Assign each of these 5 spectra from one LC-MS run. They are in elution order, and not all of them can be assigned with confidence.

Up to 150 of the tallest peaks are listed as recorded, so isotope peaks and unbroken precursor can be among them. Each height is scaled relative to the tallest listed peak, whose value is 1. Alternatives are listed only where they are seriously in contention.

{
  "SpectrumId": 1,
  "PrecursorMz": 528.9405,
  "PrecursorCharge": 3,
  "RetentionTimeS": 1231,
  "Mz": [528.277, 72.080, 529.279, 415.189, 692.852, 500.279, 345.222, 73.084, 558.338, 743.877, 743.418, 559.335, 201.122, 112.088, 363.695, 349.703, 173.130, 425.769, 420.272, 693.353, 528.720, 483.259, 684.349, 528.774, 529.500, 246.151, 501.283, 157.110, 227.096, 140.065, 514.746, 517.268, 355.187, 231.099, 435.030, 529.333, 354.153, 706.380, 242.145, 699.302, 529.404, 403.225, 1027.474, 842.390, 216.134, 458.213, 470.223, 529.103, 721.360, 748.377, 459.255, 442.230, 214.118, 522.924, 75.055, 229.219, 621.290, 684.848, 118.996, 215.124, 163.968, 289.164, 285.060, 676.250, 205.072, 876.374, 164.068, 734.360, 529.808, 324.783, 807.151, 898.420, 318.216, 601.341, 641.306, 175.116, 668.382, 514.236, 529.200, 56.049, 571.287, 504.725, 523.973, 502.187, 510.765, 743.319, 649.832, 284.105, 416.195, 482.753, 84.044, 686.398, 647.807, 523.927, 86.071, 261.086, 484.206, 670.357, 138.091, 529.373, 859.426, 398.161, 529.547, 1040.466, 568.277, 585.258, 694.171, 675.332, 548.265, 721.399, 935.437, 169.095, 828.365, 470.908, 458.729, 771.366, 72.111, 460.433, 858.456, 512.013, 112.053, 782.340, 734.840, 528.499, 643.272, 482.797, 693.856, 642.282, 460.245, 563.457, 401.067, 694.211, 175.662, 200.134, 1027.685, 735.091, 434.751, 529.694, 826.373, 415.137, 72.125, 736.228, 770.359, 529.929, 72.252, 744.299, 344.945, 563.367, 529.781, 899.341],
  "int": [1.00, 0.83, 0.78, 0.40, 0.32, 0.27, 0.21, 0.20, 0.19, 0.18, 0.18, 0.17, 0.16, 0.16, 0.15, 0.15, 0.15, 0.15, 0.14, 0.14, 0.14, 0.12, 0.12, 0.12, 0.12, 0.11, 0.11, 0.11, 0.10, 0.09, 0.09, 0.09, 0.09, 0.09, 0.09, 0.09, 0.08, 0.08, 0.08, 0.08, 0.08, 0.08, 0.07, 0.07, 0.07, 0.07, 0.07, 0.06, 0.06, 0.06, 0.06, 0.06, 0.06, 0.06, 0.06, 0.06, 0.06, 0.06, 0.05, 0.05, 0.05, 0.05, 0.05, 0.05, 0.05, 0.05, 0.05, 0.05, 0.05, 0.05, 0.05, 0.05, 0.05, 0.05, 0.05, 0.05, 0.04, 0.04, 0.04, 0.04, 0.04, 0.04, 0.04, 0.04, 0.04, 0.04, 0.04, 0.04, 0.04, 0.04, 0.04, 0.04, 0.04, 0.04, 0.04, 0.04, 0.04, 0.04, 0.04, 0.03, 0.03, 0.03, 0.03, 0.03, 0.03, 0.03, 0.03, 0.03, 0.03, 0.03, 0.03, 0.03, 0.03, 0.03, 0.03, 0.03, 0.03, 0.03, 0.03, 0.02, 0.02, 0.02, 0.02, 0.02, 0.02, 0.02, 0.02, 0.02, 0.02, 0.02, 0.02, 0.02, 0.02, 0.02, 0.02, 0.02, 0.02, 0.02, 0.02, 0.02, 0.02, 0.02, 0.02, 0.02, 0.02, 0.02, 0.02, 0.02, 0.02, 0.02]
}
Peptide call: VTSRPGQ[Deamidated]DGQVNAVR, 60% / something else, 40%
Peaks accounted for:
ion	m/z
y1	175.12
y3	345.22
y5	558.34
y6	686.40
y7	743.42
y8	858.46
y11^2	571.29
y13^2	692.85
b2	201.12
b8	842.39
b10	1027.47
b10^2	514.24
y1-18	157.11
y7-17^2	363.70
y13-17^2	684.35
y14-18^2	734.36
b4-17^2	214.12
b7-18^2	355.19
b13-17^2	647.81
a2	173.13
imm. V	72.08
imm. Q-17	84.04
imm. R-17	112.09
y13-17^2 M+1	684.85
y13^2 M+1	693.35
y13^2 M+2	693.86

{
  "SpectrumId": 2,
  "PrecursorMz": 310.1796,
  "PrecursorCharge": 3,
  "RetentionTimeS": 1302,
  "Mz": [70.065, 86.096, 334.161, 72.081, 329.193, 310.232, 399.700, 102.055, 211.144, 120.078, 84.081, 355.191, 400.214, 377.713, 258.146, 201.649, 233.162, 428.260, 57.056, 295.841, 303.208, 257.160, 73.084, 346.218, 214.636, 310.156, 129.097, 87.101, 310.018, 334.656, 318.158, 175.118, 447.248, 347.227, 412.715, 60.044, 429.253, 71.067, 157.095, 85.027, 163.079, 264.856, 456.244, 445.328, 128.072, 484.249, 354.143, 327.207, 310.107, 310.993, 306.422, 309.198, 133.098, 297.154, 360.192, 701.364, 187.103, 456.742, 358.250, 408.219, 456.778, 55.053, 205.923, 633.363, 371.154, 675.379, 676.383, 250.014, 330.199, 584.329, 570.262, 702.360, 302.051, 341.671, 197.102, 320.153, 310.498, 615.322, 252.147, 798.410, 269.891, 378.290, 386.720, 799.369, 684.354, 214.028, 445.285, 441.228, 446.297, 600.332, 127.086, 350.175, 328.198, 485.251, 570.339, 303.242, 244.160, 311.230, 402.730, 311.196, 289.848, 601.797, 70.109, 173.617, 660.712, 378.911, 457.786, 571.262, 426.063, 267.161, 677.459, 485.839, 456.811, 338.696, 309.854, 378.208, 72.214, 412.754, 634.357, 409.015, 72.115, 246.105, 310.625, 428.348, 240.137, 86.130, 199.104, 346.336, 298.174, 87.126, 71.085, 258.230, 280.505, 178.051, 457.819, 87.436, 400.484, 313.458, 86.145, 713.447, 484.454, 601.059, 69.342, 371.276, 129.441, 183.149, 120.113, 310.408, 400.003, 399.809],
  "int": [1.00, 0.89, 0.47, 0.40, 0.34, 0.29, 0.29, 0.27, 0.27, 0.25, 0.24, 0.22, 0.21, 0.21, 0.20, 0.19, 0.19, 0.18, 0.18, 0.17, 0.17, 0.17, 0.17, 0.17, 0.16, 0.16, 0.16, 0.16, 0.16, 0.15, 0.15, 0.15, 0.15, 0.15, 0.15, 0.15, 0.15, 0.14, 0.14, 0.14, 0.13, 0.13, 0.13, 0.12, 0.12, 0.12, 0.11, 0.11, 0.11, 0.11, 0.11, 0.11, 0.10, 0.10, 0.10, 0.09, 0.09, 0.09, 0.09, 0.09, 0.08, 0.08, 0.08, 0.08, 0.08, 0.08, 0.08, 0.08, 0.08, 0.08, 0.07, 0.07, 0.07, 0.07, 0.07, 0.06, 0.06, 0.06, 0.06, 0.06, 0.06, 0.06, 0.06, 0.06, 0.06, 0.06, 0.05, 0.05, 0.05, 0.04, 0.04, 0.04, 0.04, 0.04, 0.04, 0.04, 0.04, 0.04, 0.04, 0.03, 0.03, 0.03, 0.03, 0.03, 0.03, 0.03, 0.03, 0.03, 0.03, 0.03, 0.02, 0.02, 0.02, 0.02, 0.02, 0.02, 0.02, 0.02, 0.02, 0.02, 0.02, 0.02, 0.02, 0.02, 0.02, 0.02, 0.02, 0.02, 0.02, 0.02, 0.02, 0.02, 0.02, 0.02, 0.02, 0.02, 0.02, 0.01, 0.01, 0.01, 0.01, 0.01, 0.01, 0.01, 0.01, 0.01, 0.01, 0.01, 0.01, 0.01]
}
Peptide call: LPSGEVK[Carbamyl]R, 90%
Chemical formula: C39H69N13O13 | Error: +3.4 ppm | Matched intensity: 38% | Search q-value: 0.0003 | Protein match: Large ribosomal subunit protein uL2 (rpl2P, I3R7Q6) | Order taken from the database: none
Peaks accounted for:
ion	m/z
y1	175.12
y2	346.22
y2^2	173.62
y3	445.29
y7^2	408.22
b2	211.14
b3	298.17
b4	355.19
b5	484.25
b7^2	377.71
y2-17	329.19
y3-17	428.26
y3-17^2	214.64
y6-17	701.36
y7-17	798.41
y7-17^2	399.70
a2	183.15
a5	456.24
internal PSGE	371.15
imm. S	60.04
imm. P	70.07
imm. V	72.08
imm. L/I	86.10
imm. E	102.06
imm. P M+1	71.07
imm. L/I M+1	87.10
y2-17 M+1	330.20
b5 M+1	485.25

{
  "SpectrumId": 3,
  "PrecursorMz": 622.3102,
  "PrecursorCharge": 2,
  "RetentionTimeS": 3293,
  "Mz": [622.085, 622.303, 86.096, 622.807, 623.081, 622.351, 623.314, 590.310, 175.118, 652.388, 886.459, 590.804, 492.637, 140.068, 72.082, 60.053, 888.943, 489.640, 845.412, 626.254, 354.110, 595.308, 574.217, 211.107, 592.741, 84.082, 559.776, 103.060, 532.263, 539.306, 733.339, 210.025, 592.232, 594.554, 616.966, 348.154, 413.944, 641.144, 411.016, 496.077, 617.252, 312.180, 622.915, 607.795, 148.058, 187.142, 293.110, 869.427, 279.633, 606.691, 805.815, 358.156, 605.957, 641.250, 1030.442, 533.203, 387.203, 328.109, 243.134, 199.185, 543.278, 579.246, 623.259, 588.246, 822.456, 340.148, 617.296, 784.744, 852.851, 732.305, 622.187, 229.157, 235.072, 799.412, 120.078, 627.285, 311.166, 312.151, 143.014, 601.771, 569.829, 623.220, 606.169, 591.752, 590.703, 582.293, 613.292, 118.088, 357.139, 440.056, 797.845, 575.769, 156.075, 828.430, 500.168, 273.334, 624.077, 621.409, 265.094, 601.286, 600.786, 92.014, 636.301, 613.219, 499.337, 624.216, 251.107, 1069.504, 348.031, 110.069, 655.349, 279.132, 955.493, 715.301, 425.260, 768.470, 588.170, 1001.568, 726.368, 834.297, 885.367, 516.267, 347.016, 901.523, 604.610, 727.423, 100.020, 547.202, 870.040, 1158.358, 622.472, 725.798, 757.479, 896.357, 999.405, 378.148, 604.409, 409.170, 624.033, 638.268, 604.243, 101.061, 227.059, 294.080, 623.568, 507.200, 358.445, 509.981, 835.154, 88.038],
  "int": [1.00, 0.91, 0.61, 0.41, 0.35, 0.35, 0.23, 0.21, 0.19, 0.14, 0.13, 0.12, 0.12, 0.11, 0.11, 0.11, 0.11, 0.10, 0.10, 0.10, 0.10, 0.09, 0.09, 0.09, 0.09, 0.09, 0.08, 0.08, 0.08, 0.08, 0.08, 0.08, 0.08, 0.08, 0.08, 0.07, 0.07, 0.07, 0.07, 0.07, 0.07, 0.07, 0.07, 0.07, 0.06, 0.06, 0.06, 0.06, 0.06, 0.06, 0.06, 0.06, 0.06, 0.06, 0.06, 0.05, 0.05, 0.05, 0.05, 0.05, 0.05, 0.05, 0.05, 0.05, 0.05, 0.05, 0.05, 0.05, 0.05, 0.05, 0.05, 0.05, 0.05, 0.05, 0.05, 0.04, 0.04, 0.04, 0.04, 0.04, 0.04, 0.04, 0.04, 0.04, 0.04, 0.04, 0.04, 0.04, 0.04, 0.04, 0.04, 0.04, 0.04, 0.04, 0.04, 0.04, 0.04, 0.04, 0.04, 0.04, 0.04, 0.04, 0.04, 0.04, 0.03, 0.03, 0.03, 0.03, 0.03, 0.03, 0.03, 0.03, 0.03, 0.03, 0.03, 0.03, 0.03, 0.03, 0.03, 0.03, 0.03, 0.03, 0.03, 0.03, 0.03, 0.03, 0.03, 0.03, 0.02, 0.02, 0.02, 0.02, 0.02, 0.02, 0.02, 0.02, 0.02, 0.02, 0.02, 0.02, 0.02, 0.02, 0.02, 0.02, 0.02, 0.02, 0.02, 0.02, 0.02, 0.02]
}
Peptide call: [Formyl]-DTLSM[Oxidation]LNIHR, 75% / DT[Formyl]LSM[Oxidation]LNIHR, 10% / something else, 15%
Protein match: Large ribosomal subunit protein uL30 (rpl30P, I3R7N8)
Peaks accounted for, assuming the first:
ion	m/z
y1	175.12
y2	312.18
y3	425.26
y4	539.31
y5	652.39
y6	799.41
y7	886.46
b3	358.16
b5	592.23
b9	1069.50
y7-64	822.46
y7-17	869.43
b3-18	340.15
b5-18	574.22
prec-64^2	590.31
prec-18^2	613.29
imm. L/I	86.10
imm. D	88.04
imm. H	110.07

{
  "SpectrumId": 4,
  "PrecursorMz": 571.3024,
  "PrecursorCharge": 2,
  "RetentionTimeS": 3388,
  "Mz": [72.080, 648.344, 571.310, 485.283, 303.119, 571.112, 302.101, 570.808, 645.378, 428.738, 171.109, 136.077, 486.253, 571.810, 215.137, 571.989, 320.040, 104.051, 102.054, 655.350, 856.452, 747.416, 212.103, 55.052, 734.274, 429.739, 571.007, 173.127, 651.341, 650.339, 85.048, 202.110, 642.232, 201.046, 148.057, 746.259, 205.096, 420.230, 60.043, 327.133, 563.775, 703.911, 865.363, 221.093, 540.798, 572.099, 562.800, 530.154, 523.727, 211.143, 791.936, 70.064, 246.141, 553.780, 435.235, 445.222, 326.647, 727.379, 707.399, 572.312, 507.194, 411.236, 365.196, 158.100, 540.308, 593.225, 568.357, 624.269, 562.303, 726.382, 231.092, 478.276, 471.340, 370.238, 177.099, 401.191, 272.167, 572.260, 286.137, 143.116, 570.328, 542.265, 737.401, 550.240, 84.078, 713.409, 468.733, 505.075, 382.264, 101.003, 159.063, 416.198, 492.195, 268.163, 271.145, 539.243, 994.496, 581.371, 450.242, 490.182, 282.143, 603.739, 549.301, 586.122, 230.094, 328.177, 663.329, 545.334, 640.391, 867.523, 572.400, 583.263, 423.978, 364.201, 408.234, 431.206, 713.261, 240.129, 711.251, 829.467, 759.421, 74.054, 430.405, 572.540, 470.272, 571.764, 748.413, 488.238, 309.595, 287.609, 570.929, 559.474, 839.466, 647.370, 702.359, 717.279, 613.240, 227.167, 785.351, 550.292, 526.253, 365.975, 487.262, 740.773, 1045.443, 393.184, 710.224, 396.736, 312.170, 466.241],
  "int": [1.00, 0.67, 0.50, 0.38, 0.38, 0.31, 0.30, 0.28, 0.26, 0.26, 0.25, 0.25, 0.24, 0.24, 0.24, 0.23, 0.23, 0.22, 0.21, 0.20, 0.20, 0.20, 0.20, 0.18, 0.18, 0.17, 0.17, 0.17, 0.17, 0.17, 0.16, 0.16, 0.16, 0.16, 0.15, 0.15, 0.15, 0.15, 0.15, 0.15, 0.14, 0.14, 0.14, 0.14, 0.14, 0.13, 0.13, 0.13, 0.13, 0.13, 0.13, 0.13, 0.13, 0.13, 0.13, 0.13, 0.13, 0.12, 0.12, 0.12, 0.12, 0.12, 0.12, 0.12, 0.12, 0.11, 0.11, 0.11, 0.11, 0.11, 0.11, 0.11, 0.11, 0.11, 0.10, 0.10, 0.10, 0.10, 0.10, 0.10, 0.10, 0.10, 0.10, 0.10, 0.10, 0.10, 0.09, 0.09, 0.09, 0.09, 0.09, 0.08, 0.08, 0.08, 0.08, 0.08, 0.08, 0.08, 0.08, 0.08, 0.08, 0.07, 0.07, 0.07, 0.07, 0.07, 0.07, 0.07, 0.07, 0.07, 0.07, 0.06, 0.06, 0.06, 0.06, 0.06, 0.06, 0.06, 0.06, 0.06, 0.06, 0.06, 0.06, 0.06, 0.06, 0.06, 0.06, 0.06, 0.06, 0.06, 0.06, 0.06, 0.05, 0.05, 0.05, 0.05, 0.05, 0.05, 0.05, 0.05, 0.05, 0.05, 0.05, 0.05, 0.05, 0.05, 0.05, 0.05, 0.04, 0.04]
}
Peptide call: none found

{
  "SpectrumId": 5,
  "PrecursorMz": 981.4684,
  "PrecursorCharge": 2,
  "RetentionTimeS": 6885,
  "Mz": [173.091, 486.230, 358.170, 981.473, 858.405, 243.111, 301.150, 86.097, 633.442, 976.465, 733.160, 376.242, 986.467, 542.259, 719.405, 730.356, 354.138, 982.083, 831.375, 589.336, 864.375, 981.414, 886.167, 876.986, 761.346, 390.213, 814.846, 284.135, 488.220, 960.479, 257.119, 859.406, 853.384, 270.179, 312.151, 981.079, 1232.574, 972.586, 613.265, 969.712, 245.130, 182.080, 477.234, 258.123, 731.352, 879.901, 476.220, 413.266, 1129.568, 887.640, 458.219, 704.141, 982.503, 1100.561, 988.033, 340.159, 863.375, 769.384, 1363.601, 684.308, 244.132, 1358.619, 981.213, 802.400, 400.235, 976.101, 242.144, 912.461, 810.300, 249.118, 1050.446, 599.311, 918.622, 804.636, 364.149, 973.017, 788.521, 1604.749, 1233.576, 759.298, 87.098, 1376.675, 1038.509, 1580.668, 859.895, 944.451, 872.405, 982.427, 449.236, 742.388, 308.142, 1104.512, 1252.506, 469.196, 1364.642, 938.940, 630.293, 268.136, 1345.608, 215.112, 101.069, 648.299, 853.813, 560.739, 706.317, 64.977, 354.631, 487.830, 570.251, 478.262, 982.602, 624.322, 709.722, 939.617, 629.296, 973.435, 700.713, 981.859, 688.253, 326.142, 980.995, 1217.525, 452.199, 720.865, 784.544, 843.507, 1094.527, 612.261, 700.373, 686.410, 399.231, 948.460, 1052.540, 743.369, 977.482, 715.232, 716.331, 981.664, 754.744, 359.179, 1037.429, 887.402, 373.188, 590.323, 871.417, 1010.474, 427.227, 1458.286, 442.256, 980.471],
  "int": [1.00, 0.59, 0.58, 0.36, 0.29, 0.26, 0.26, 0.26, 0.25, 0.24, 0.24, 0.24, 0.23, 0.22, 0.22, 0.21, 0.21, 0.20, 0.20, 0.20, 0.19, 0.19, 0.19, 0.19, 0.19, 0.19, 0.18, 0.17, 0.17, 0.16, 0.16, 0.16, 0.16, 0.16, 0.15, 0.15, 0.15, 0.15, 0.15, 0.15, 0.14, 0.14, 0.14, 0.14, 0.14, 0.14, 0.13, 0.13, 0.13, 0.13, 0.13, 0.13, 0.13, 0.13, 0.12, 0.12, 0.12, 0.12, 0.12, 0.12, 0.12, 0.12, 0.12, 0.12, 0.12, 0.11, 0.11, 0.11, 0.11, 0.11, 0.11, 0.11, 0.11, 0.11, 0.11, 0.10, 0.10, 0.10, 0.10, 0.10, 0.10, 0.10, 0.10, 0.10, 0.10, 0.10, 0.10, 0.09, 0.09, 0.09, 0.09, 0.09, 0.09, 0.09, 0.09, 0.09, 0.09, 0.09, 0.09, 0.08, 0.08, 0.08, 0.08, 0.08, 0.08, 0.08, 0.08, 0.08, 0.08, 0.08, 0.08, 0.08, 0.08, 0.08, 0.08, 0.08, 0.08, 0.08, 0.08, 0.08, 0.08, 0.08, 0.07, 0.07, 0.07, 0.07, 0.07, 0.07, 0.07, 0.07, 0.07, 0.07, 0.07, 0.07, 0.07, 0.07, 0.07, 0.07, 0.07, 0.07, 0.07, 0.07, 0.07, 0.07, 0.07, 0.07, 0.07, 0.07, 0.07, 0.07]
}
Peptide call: FESLQEELQQMLQGGAGP, 99%
Chemical formula: C84H132N22O30S | Error: +1.1 ppm | Matched intensity: 29% | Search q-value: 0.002 | Protein match: Prefoldin subunit beta (pfdB, I3R287) | Specificity: one end was not made by the enzyme | Order taken from the database: F1-S3, Q5-E7, G17-P18
Peaks accounted for:
ion	m/z
y2	173.09
y3	244.13
y4	301.15
y5	358.17
y6	486.23
y7	599.31
y8	730.36
y9	858.41
y10	986.47
b3	364.15
b4	477.23
b7	863.38
b8	976.47
b9	1104.51
b10	1232.57
b11	1363.60
b13	1604.75
y6-17	469.20
b6-18	716.33
b11-18	1345.61
a2	249.12
a4	449.24
a8	948.46
internal QML	373.19
internal ESLQ	458.22
imm. L/I	86.10
imm. Q	101.07
y9 M+1	859.41
b10 M+1	1233.58

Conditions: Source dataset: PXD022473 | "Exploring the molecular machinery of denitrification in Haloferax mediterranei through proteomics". Species sampled: Haloferax mediterranei ATCC 33500. Sample conditions: strain: R-4 (ATCC 33500); material: membrane fraction (detergent micelles); genotype: wild type; treatment: anaerobic with 50 mM nitrate (denitrifying); time: 6 days anaerobic incubation; medium: 20% salt water with 0.5% yeast extract; extract: Triton X-100 solubilised membrane proteins; method: reversed-phase peptide LC, positive ESI QTOF, Auto MS/MS. Cleaved with trypsin. The fragmentation method was CID.